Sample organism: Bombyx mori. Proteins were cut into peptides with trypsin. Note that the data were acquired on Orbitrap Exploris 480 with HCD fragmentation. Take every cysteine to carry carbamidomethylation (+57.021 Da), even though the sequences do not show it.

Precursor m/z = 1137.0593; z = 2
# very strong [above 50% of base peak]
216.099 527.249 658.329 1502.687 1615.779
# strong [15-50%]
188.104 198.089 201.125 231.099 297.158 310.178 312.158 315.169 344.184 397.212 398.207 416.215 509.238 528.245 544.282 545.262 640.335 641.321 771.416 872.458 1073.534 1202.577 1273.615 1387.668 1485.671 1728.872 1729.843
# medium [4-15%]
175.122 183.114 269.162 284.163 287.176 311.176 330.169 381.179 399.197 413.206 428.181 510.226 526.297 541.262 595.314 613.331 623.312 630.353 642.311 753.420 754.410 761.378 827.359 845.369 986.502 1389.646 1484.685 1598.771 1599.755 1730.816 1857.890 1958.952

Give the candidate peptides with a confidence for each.
1. NTVTELLN(+0.98)NAESNTINFSYK | strong, 90%
2. NTVTELLNN(+0.98)AESNTINFSYK | very weak, 10%
Localization is not certain.

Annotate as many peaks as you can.
y2 310.178; y3 397.212; y4 544.282; y5 658.329; y7 872.458; y8 986.502; y9 1073.534; y10 1202.577; y11 1273.615; y12 1387.668; y15 1728.872; y16 1857.890; y17 1958.952; b2 216.099; b3 315.169; b4 416.215; b5 545.262; b7 771.416; b14 1502.687; b15 1615.779; b16 1729.843; b2-H2O 198.089; b3-H2O 297.158; b4-H2O 398.207; b4-NH3 399.197; b5-H2O 527.249; b6-H2O 640.335; b6-NH3 641.321; b7-H2O 753.420; b7-NH3 754.410; b14-H2O 1484.685; b14-NH3 1485.671; b15-NH3 1598.771; a2 188.104; a3 287.176; int. TV-H2O 183.114; int. TV 201.125; int. TE 231.099; int. VTE-H2O 312.158; int. VTE 330.169; int. TEL 344.184

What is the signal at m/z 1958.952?
The peak at m/z 1958.952 is the ion y17, which here means the last 17 residues (TELLNNAESNTINFSYK), charge 1+.

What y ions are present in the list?
y2, y3, y4, y5, y7, y8, y9, y10, y11, y12, y15, y16 and y17.

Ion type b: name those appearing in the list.
b2, b3, b4, b5, b7, b14, b15 and b16.

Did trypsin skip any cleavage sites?
Zero.